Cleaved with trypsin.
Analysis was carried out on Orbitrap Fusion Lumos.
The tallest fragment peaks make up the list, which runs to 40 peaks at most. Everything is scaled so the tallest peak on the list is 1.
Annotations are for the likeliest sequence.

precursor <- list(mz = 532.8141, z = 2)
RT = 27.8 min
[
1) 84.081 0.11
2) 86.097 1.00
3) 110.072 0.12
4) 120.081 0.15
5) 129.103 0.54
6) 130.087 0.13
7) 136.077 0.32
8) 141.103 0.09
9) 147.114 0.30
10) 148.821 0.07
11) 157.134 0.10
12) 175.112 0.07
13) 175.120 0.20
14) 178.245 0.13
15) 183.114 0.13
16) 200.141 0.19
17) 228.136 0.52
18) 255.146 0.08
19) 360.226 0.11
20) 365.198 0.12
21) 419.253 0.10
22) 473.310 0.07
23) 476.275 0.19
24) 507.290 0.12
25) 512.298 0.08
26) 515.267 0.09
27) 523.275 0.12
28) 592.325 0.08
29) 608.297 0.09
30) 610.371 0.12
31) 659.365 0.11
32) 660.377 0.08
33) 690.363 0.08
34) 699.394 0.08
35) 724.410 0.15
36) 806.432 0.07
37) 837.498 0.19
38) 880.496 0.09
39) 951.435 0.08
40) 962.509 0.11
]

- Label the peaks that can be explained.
  y1 +K 147.114 | y3 +NV 360.226 | y4 +L 473.310 | y5 +H 610.371 | y6 +N 724.410 | y7 +L 837.498 | y7++ 419.253 | y8++ +N 476.275 | b2 +LN 228.136 | b5 +LNH 592.325 | y1-H2O 129.103 | y1-NH3 130.087 | a2 200.141 | int(LNH) 365.198 | K-NH3 immonium 84.081 | L/I immonium 86.097 | H immonium 110.072

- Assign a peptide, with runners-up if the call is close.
  LNLNHLNVK (almost certain)